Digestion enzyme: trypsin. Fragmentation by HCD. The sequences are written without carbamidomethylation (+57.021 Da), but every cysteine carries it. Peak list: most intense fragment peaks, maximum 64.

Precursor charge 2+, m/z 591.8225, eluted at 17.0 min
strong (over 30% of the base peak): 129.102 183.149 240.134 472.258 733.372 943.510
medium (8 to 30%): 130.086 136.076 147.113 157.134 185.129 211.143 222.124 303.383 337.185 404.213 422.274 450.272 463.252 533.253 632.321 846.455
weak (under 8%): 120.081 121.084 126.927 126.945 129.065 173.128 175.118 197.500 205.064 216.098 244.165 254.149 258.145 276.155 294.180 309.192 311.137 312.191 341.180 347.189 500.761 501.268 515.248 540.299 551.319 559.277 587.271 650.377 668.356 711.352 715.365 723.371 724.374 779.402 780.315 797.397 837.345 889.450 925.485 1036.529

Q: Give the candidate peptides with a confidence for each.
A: (pyro)-QKPITVEGAEK
P(correct): 99%

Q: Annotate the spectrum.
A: y9 (943.510), y7 (733.372), y1-H2O (129.102), b2 (240.134), y9^2+ (472.258), internal PI-CO (183.149), y8 (846.455), y5 (533.253), y6 (632.321), internal PI (211.143), y4 (404.213), b2-H2O (222.124), y1 (147.113), b4 (450.272), b3 (337.185), a4 (422.274), y1-NH3 (130.086), y9-H2O^2+ (463.252), y2 (276.155), internal PIT (312.191), a3 (309.192), y2-H2O (258.145), internal PITVE (540.299), internal GA (129.065), b5 (551.319), b10 (1036.529), internal PIT-H2O (294.180), y5-H2O (515.248), y7-H2O (715.365), y3 (347.189)